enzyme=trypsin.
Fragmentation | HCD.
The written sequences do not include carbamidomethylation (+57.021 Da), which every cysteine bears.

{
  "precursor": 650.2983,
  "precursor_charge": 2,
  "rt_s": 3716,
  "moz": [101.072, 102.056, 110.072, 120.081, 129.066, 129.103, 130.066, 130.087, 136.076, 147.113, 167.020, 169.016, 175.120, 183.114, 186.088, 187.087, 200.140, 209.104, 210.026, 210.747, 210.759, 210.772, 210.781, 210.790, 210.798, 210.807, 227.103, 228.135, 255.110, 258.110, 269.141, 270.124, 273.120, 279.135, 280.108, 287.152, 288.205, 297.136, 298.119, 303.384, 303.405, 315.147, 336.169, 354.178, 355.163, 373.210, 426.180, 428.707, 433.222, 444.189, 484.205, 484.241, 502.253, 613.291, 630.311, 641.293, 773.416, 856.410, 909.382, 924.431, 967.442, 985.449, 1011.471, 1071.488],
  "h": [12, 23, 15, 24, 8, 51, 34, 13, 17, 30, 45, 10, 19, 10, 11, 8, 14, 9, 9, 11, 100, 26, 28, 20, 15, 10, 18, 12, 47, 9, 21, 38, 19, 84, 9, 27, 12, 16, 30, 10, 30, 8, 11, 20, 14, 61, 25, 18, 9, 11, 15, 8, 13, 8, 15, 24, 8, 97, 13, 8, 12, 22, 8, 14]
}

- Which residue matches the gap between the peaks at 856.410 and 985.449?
  Observed 129.039, residue mass 129.043, matched to glutamate (E).

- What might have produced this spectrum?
  1. QWEPEQEPEK - almost certain

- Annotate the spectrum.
  101.072	a1+
102.056	imm(E)
129.103	y1-H2O+
130.087	y1-NH3+
147.113	y1+
287.152	a2+
297.136	b2-H2O+
298.119	b2-NH3+
315.147	b2+
355.163	PEQ internal
373.210	y3+
426.180	b3-H2O+
428.707	y7++
444.189	b3+
484.205	EPEQ internal
484.241	y4-H2O+
502.253	y4+
613.291	y5-NH3+
630.311	y5+
641.293	precursor-H2O++
856.410	y7+
909.382	b7-H2O+
967.442	y8-H2O+
985.449	y8+

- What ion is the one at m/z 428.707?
  The signal at m/z 428.707 corresponds to y7++, namely the last 7 residues (PEQEPEK), charge 2+.

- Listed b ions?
  b2 and b3.